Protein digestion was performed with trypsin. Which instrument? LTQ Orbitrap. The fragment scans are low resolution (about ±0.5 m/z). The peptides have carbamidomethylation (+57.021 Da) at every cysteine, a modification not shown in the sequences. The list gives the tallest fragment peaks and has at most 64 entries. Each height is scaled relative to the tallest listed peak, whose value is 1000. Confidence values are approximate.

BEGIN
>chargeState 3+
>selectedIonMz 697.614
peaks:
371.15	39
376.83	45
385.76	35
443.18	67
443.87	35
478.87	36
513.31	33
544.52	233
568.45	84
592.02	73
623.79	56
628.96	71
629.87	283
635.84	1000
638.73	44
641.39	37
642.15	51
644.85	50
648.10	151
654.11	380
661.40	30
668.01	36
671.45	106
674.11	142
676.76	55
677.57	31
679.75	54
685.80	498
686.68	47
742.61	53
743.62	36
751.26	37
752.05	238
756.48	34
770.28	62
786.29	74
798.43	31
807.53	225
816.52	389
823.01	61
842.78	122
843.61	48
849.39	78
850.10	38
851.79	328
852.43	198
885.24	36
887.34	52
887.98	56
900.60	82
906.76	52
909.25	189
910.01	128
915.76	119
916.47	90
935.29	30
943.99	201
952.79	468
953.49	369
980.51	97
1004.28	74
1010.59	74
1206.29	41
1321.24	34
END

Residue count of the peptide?
Number of residues: 19.

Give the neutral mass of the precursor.
Neutral mass = 3 × (m/z − 1.00728) = 2089.820 Da.

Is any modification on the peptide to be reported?
No, none.

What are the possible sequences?
1. ADSDAEDGKDSDDEKHDEL | very high, 99%

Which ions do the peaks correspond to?
mz,ion
513.31,y4
641.39,y5
770.28,y6
385.76,y6^2
544.52,y9^2
752.05,y13^2
816.52,y14^2
851.79,y15^2
568.45,y15^3
909.25,y16^2
952.79,y17^2
635.84,y17^3
1010.59,y18^2
674.11,y18^3
1004.28,b10
1206.29,b12
661.40,b13^2
915.76,b17^2
980.51,b18^2
654.11,b18^3
807.53,y14-18^2
842.78,y15-18^2
900.60,y16-18^2
943.99,y17-18^2
371.15,b4-18

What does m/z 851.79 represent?
The peak at m/z 851.79 is y15^2: the last 15 residues (AEDGKDSDDEKHDEL), charge 2+.

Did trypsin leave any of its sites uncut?
The chain stayed uncut after K9 and K15, which makes 2.